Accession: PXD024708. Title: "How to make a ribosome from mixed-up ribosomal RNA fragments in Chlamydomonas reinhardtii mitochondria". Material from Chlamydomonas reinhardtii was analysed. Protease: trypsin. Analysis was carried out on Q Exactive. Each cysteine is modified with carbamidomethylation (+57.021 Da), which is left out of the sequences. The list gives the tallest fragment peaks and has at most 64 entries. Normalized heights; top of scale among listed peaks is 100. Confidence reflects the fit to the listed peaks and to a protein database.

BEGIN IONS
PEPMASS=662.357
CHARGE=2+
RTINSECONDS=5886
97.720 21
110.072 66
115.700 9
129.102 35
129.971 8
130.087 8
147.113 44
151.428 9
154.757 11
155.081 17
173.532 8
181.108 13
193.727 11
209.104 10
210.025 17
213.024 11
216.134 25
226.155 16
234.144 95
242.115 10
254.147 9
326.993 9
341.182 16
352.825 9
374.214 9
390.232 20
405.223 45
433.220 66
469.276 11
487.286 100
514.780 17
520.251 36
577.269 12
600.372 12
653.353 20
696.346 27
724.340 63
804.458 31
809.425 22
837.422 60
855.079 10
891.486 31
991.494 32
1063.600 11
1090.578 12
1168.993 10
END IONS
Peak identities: 147.11 y1, 234.14 y2, 390.23 y4, 487.29 y5, 600.37 y6, 804.46 y8, 891.49 y9, 514.78 y10^2, 433.22 b4, 520.25 b5, 577.27 b6, 724.34 b7, 837.42 b8, 991.49 b10, 1090.58 b11, 129.10 y1-H2O, 130.09 y1-NH3, 216.13 y2-H2O, 469.28 y5-H2O, 405.22 a4, 696.35 a7, 809.43 a8, 653.35 precursor-H2O^2, 155.08 int. PG, 181.11 int. AH-CO, 209.10 int. AH, 254.15 int. PGV, 341.18 int. PGVS, 110.07 imm(H)
What it could be:
* [-17.0265]-QLAHSGFLPGVSK	firm
Modified residues: cyclisation to pyroglutamate on the N-terminus
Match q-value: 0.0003
Protein's organism: Chlamydomonas reinhardtii
Residues whose order the peaks leave open: Q1-A3